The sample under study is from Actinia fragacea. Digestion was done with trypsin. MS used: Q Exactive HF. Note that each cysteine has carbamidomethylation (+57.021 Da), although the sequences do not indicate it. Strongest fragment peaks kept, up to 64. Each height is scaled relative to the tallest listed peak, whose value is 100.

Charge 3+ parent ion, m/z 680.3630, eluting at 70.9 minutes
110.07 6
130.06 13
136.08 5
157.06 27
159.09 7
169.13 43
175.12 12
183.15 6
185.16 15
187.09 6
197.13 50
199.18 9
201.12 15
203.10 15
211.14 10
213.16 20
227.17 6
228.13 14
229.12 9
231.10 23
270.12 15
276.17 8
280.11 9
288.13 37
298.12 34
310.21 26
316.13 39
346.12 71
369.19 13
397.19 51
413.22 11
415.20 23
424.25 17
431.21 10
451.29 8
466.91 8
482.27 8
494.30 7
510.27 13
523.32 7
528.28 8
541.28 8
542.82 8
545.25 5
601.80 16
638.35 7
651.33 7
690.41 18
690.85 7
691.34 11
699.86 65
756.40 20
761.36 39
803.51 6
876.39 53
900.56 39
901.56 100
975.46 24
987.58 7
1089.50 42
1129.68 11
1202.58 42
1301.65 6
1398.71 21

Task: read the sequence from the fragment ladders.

Precursor neutral mass is 2038.067 Da (m/z 680.3630, charge state 3+).

y series, read from the C-terminus, starting from water plus a proton (19.018):
y1 175.12: +156.10 = R
y2 276.17: +101.05 = T
y3 413.22: +137.05 = H
y4 541.28: +128.06 = Q
y6 761.36: +220.08 = a gap that fits G + Y (order open)
y7 876.39: +115.03 = D
y8 975.46: +99.07 = V
y9 1089.50: +114.04 = N
y10 1202.58: +113.08 = L/I
y11 1301.65: +99.07 = V
y12 1398.71: +97.06 = P
Last y -> MH+ (whole peptide): 640.36 = residues left unassigned

With a proton (1.007) as the starting point, the b ladder from the N-terminus reads:
b2 316.13: +315.12 = a gap that fits E + W (order open)
b3 415.20: +99.07 = V
b4 528.28: +113.08 = L/I

Across the two ladders, b 528.28 to the complement of y 1398.71: 113.09 = L/I

Putting the steps together: {315.12}VLLPVLNVD{220.08}QHTR. This is not a full sequence. Leu and Ile weigh the same, so both are written L.

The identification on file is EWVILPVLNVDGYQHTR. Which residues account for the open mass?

EW weighs 315.122, for the gap of 315.12.
GY weighs 220.085, for the gap of 220.08.
Whole peptide: calculated 2038.064 Da, measured 2038.067.

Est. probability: 0.99
Identified fragments: y12(2+) at 699.86; y7 at 876.39; b3-H2O at 397.19; int. PV at 197.13; int. PV-CO at 169.13; y9 at 1089.50; y10 at 1202.58; y6 at 761.36; b2 at 316.13; a2 at 288.13; b2-H2O at 298.12; int. LPV at 310.21; y8 at 975.46; b3 at 415.20; y12 at 1398.71; int. VI at 213.16; y13(2+) at 756.40; int. PVLN at 424.25; y10(2+) at 601.80; int. VI-CO at 185.16; int. LN at 228.13; b4-H2O at 510.27; y1 at 175.12; y12-NH3(2+) at 691.34; y3 at 413.22; int. LP at 211.14; int. IL-CO at 199.18; b4 at 528.28; y4 at 541.28; y2 at 276.17; y12-H2O(2+) at 690.85; int. PVLNVD at 638.35; y11(2+) at 651.33; int. PVLNV at 523.32; imm W at 159.09; imm H at 110.07; y11 at 1301.65; int. LP-CO at 183.15; int. IL at 227.17; y9(2+) at 545.25; imm Y at 136.08